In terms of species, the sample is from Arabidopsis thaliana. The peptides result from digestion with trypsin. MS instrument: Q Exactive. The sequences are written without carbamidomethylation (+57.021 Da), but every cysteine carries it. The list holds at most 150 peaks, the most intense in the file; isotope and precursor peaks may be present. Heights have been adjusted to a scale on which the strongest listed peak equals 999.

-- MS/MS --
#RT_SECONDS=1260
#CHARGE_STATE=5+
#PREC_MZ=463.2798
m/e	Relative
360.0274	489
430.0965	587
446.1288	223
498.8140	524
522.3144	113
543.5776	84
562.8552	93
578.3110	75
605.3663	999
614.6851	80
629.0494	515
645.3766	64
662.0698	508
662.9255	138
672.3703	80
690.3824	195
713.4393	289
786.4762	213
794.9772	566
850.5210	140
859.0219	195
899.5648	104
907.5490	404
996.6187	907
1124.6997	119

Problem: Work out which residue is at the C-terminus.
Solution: K = lysine.

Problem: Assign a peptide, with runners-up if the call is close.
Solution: AASVVAPKYTSIKPLGDRVLVK (99%)

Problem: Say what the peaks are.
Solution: 498.8140 = y9++, 562.8552 = y10++, 605.3663 = y16+++, 629.0494 = y17+++, 662.0698 = y18+++, 662.9255 = y12++, 690.3824 = internal-PKYTSI, 713.4393 = y13++, 786.4762 = y7+, 794.9772 = y14++, 850.5210 = y15-NH3++, 859.0219 = y15++, 899.5648 = y8+, 907.5490 = y16++, 996.6187 = y9+, 1124.6997 = y10+

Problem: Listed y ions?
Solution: y7, y8, y9, y10, y12, y13, y14, y15, y16, y17 and y18.

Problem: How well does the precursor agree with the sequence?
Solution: The calculated m/z equals 463.2798; accordingly, the error equals -0.1 ppm.

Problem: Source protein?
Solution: 20 kDa chaperonin, chloroplastic (CPN20, O65282), residues 51 to 72.

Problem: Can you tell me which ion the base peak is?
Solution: The peak at m/z 605.3663 is y16+++: the last 16 residues (PKYTSIKPLGDRVLVK), charge 3+.